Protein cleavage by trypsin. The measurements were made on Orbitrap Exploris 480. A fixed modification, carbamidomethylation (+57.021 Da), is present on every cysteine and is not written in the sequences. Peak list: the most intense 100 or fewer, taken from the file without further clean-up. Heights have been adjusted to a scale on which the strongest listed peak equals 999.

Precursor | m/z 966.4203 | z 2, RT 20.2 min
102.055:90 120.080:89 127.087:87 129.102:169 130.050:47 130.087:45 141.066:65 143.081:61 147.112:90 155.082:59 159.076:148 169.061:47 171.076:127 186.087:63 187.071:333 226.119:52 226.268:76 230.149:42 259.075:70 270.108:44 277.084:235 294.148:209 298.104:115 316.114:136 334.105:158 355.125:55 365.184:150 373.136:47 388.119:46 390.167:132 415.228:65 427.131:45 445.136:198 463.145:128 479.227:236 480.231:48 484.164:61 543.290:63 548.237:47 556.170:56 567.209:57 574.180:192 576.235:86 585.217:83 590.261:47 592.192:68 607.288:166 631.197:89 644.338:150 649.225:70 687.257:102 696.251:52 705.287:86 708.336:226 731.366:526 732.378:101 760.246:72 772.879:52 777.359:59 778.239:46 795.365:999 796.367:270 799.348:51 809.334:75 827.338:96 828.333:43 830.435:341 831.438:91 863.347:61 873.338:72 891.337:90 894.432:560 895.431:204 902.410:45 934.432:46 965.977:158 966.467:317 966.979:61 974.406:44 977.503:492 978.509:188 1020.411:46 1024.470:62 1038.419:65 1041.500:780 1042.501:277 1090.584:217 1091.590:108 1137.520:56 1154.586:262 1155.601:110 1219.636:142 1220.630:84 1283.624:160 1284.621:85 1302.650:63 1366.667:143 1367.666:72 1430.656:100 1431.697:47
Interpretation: GEEGEM(+15.99)ELFVSTQNAM(+15.99)K
Confidence in the match: very high
Mods: oxidation on M6 and oxidation on M16
Formula: C79H126N20O32S2
Monoisotopic mass: 1930.8288 Da
Error: -1.4 ppm
Share of listed intensity explained: 77%
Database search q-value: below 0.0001
Neutral mass: 1930.826 Da
Assigned peaks:
102.06 → immonium E
120.08 → immonium F
129.10 → y1-H2O+
130.09 → y1-NH3+
147.11 → y1+
159.08 → a2+
169.06 → b2-H2O+
186.09 → int NA
187.07 → b2+
230.15 → y2-CH4SO+
259.08 → int EM(+15.99)-H2O
277.08 → int EM(+15.99)
294.15 → y2+
298.10 → b3-H2O+
316.11 → b3+
334.11 → int GEM(+15.99)
355.13 → b4-H2O+
365.18 → y3+
373.14 → b4+
390.17 → int M(+15.99)EL
415.23 → y4-CH4SO+
463.15 → int EGEM(+15.99)
479.23 → y4+
480.23 → y4+ iso1
484.16 → b5-H2O+
543.29 → y5-CH4SO+
585.22 → b6-CH4SO+
590.26 → y5-NH3+
607.29 → y5+
631.20 → b6-H2O+
644.34 → y6-CH4SO+
708.34 → y6+
731.37 → y7-CH4SO+
760.25 → b7-H2O+
777.36 → y7-H2O+
795.37 → y7+
796.37 → y7+ iso1
827.34 → b8-CH4SO+
830.44 → y8-CH4SO+
831.44 → y8-CH4SO+ iso1
863.35 → a8+
873.34 → b8-H2O+
891.34 → b8+
894.43 → y8+
895.43 → y8+ iso1
974.41 → b9-CH4SO+
977.50 → y9-CH4SO+
978.51 → y9-CH4SO+ iso1
1024.47 → y9-NH3+
1041.50 → y9+
1042.50 → y9+ iso1
1090.58 → y10-CH4SO+
1091.59 → y10-CH4SO+ iso1
1154.59 → y10+
1219.64 → y11-CH4SO+
1220.63 → y11-CH4SO+ iso1
1283.62 → y11+
1284.62 → y11+ iso1
1366.67 → y12-CH4SO+
1367.67 → y12-CH4SO+ iso1
1430.66 → y12+